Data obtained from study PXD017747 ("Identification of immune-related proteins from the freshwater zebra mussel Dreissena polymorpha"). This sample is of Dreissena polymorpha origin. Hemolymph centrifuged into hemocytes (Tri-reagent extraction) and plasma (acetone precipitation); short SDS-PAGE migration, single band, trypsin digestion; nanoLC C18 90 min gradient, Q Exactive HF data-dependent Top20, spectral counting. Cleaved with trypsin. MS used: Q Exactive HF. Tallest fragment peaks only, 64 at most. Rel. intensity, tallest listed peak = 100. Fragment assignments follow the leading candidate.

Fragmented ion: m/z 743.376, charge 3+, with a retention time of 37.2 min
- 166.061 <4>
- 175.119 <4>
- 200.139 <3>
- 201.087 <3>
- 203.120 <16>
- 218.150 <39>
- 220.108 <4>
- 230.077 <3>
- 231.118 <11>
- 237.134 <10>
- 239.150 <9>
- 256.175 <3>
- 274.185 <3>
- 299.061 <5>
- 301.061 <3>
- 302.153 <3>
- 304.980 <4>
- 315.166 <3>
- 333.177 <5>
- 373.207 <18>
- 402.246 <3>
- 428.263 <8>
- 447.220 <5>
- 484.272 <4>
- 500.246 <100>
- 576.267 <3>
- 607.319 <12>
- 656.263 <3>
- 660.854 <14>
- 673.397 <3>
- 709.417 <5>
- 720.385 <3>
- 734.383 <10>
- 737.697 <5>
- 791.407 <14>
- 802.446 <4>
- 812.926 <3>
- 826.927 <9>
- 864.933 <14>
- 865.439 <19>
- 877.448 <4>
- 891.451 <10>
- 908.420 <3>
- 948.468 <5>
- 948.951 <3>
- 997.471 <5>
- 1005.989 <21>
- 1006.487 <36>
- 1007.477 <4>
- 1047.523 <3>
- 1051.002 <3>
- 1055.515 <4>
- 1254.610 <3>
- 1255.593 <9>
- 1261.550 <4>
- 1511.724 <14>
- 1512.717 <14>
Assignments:
- b4, 500.246
- y2, 218.150
- b18^2 M+1, 1006.487
- b18^2, 1005.989
- y16^2 M+1, 865.439
- b14^2, 791.407
- b12^2, 660.854
- y16^2, 864.933
- b16^2, 891.451
- b13^2, 734.383
- b2-17, 239.150
- b15^2, 826.927
- y3, 333.177
- b18-17^2, 997.471
- parent-17^3, 737.697
- y4, 447.220
- b17^2, 948.468
- b8^2, 484.272
- b2, 256.175
- y8, 908.420
- internal AE, 201.087
- y2-18, 200.139
- y3-18, 315.166
- y5, 576.267
- internal ND, 230.077
Ranked matches:
* VREDPTLRPAANFNAENDAK (secure)
Modifications: none
Chemical formula: C94H150N30O33
Calculated monoisotopic mass: 2227.0982 Da
Explained intensity: 64%
Bond coverage: 10 of 19
Order not shown by the fragments: V1-R2, E3-D4, P5-R8, P9-N12, A19-K20